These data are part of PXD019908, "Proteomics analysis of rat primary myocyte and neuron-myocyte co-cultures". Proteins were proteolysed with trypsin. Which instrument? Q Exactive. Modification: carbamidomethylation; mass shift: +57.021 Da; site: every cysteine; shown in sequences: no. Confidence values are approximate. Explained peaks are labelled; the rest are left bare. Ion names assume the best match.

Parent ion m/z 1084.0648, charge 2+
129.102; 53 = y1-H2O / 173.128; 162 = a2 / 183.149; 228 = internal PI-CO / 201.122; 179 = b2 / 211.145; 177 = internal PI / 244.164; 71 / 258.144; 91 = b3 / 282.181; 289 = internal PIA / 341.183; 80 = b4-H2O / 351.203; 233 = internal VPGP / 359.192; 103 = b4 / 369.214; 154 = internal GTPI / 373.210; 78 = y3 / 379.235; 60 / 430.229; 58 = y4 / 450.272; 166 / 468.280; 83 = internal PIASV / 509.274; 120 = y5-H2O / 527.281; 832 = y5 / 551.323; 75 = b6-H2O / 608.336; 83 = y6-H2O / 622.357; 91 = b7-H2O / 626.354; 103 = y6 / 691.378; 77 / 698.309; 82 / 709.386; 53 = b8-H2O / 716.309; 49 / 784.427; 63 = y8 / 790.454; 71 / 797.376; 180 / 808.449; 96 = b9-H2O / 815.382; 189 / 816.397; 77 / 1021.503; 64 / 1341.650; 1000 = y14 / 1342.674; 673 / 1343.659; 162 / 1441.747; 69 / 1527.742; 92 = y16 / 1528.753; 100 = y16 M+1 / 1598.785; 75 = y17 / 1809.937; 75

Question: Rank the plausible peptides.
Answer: TVGTPIASVPGSTNTGTVPGPEK, probability 99%

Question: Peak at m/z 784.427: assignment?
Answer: The ion at m/z 784.427 is y8, corresponding to the last 8 residues (GTVPGPEK), charge 1+.

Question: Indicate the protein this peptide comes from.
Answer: 26S proteasome non-ATPase regulatory subunit 1 (Psmd1, O88761), residues 270 to 292.

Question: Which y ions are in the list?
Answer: y3, y4, y5, y6, y8, y14, y16 and y17.